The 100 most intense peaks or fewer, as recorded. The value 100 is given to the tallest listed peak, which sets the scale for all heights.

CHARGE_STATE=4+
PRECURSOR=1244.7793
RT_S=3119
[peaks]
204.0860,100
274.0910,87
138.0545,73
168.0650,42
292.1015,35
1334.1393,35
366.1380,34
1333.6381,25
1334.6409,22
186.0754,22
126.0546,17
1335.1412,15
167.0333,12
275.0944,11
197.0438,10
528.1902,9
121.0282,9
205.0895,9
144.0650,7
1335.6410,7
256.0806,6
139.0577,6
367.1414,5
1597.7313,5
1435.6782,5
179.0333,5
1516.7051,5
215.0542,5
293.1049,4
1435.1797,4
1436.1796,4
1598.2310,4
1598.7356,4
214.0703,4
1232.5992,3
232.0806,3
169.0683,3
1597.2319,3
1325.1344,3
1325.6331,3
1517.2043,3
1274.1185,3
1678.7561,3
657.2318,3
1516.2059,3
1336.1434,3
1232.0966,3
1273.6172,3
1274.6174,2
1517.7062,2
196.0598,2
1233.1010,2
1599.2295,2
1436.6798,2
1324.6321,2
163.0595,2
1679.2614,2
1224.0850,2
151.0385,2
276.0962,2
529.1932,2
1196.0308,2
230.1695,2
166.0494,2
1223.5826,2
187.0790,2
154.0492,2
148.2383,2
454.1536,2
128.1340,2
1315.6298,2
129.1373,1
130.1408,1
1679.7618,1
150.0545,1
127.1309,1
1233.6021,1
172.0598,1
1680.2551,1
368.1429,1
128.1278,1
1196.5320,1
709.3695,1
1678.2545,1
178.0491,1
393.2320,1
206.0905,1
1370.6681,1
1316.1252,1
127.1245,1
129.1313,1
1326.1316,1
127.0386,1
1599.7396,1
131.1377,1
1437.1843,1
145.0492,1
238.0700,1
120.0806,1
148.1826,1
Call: (tmt)-YSGTAGNTFLEGATELFGENR carrying about 2513 Da of N-glycan of unsettled composition
Reliability: strong
Precursor neutral mass: 4975.088 Da
Fragment matches:
- 393.2320: b1
- 709.3695: b5
- 1370.6681: b11
- 138.0545: HexNAc fragment
- 144.0650: HexNAc fragment
- 168.0650: HexNAc-2H2O
- 186.0754: HexNAc-H2O
- 204.0860: HexNAc
- 274.0910: NeuAc-H2O
- 292.1015: NeuAc
- 366.1380: HexHexNAc
- 528.1902: Hex2HexNAc
- 657.2318: HexHexNAcNeuAc
- 1232.0966: Y0^2
- 1333.6381: Y1^2
- 1435.1797: Y2^2
- 1516.2059: Y3^2
- 1597.2319: Y4^2
- 1678.2545: Y5^2
- 120.0806: imm. F
- 230.1695: cleaved tag
- 127.1245: reporter ion
- 127.1309: reporter ion
- 128.1278: reporter ion
- 128.1340: reporter ion
- 129.1313: reporter ion
- 129.1373: reporter ion
- 130.1408: reporter ion
- 131.1377: reporter ion
- 139.0577: HexNAc fragment isotope
- 169.0683: HexNAc-2H2O isotope
- 187.0790: HexNAc-H2O isotope
- 205.0895: HexNAc isotope
- 206.0905: HexNAc 2nd isotope
- 275.0944: NeuAc-H2O isotope
- 276.0962: NeuAc-H2O 2nd isotope
- 293.1049: NeuAc isotope
- 367.1414: HexHexNAc isotope
- 368.1429: HexHexNAc 2nd isotope
- 529.1932: Hex2HexNAc isotope
- 1232.5992: Y0^2 isotope
- 1233.1010: Y0^2 2nd isotope
- 1233.6021: Y0^2 3rd isotope
- 1334.1393: Y1^2 isotope
- 1334.6409: Y1^2 2nd isotope
- 1335.1412: Y1^2 3rd isotope
- 1435.6782: Y2^2 isotope
- 1436.1796: Y2^2 2nd isotope
- 1436.6798: Y2^2 3rd isotope
- 1516.7051: Y3^2 isotope
- 1517.2043: Y3^2 2nd isotope
- 1517.7062: Y3^2 3rd isotope
- 1597.7313: Y4^2 isotope
- 1598.2310: Y4^2 2nd isotope
- 1598.7356: Y4^2 3rd isotope
- 1678.7561: Y5^2 isotope
- 1679.2614: Y5^2 2nd isotope
- 1679.7618: Y5^2 3rd isotope

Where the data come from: Source species: Danio rerio. Sample conditions: material: liver; extract: IMAC phosphopeptide enrichment; tmt mix: wild type and elovl6 knockout livers. Digestion: trypsin. Run on Q Exactive Plus, fragmented with HCD.